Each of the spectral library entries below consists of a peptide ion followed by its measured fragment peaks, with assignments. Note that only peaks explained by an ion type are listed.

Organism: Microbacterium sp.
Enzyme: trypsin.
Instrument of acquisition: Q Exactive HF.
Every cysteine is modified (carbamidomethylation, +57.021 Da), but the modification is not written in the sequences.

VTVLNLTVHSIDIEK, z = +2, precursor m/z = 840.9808
129.102 18 y(1)-H2O
130.086 16 y(1)-NH3
147.113 31 y(1)
173.128 30 a(2)
183.113 42 b(2)-H2O
185.165 8 int. VL-CO
200.139 5 int. LN-CO
201.123 50 b(2)
213.160 8 int. VL
225.099 3 int. HS
228.134 16 int. LN
258.145 18 y(2)-H2O
276.156 21 y(2)
282.181 100 b(3)-H2O
296.197 3 int. TVL-H2O
300.191 23 b(3)
314.207 9 int. TVL
327.202 12 int. VLN
338.183 4 int. TVH
341.219 4 int. LNL
385.281 7 a(4)
389.239 17 y(3)
395.265 4 b(4)-H2O
413.277 8 b(4)
428.249 7 int. TVLN
453.209 9 int. HSID
504.266 15 y(4)
509.308 6 b(5)-H2O
510.294 6 b(5)-NH3
527.318 7 b(5)
617.350 8 y(5)
622.393 4 b(6)-H2O
623.379 3 b(6)-NH3
640.406 6 b(6)
704.383 21 y(6)
723.443 5 b(7)-H2O
724.425 3 b(7)-NH3
741.450 4 b(7)
822.508 4 b(8)-H2O
823.425 5 y(7)-H2O
940.510 29 y(8)
977.578 6 b(9)
1023.554 4 y(9)-H2O
1041.558 61 y(9)
1064.611 3 b(10)
1136.636 3 y(10)-H2O
1154.644 29 y(10)
1250.673 4 y(11)-H2O
1251.650 6 y(11)-NH3
1268.685 52 y(11)
1292.724 14 b(12)
1363.755 3 y(12)-H2O
1381.769 29 y(12)
1405.799 5 b(13)
1480.840 9 y(13)
1534.861 5 b(14)
Chance of being right: 0.99

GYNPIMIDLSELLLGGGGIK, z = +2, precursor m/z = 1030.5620
147.113 7 y(1)
183.149 69 int. PI-CO
193.097 49 a(2)
211.144 55 int. PI
221.092 23 b(2)
325.187 25 int. NPI
335.134 35 b(3)
342.184 34 int. PIM
431.262 10 y(5)
432.189 22 b(4)
455.267 7 int. PIMI
456.231 6 int. NPIM
488.283 68 y(6)
528.244 18 b(5)-NH3
570.298 18 int. PIMID
601.367 39 y(7)
659.292 17 b(6)-NH3
676.313 8 b(6)
714.453 20 y(8)
827.540 21 y(9)
956.571 23 y(10)
1043.612 52 y(11)
1156.693 43 y(12)
1271.724 100 y(13)
1384.811 75 y(14)
1515.852 92 y(15)
1725.979 36 y(17)
Chance of being right: 0.99

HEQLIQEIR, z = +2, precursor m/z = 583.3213
84.045 1 immonium E-H2O
86.097 5 immonium L/I
101.072 1 immonium Q
102.056 1 immonium E
110.072 100 immonium H
158.093 3 y(1)-NH3
175.119 14 y(1)
239.114 20 a(2)
242.151 1 int. QL
249.099 11 b(2)-H2O
258.109 2 int. EQ
267.109 36 b(2)
288.203 19 y(2)
371.194 3 int. EQL
377.158 10 b(3)-H2O
395.166 5 b(3)
417.248 1 y(3)
508.250 4 b(4)
545.307 7 y(4)
621.338 3 b(5)
658.390 10 y(5)
771.475 12 y(6)
878.438 3 b(7)
881.525 3 y(7)-H2O
882.508 4 y(7)-NH3
899.533 38 y(7)
1028.576 30 y(8)
Chance of being right: 0.99

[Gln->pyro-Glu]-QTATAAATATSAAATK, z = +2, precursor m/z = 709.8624
129.102 10 y(1)-H2O
145.098 13 int. TA-CO
147.113 10 y(1)
173.092 17 int. TA
367.162 100 b(4)-H2O
385.172 33 b(4)
438.197 77 b(5)-H2O
456.209 48 b(5)
527.249 19 b(6)
649.351 11 y(7)
720.389 20 y(8)
804.414 12 y(9)-NH3
821.438 47 y(9)
892.474 54 y(10)
963.509 56 y(11)
Chance of being right: 0.99